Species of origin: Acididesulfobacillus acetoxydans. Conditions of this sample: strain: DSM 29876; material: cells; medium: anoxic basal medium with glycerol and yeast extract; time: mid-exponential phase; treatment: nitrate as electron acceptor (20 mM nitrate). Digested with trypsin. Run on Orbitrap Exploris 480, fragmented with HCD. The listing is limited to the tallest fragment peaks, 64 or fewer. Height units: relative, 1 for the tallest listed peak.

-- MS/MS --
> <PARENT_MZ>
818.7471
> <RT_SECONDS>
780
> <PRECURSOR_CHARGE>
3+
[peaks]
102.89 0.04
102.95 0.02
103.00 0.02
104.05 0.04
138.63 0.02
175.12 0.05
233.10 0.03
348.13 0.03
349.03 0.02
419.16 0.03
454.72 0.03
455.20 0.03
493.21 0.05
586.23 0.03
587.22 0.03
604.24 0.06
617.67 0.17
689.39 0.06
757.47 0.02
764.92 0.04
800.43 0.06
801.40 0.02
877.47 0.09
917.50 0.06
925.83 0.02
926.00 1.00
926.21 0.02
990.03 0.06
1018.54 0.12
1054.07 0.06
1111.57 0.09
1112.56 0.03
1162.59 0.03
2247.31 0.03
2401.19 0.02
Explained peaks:
* 175.12 = y1
* 757.47 = y7
* 764.92 = y14^2+
* 877.47 = y16^2+
* 926.00 = y17^2+
* 990.03 = y18^2+
* 1018.54 = y19^2+
* 1054.07 = y20^2+
* 1111.57 = y21^2+
* 233.10 = b2
* 348.13 = b3
* 419.16 = b4
* 604.24 = b6
* 586.23 = b6-18
* 587.22 = b6-17
* 104.05 = M immonium
Putative IDs:
- MTDAGQPPQAEATRQDVLGANKR [0.90]
Mods: none; Error: +4.6 ppm; Bond coverage: 9 of 22; Taxon: Acididesulfobacillus acetoxydans; Precursor neutral mass: 2453.219 Da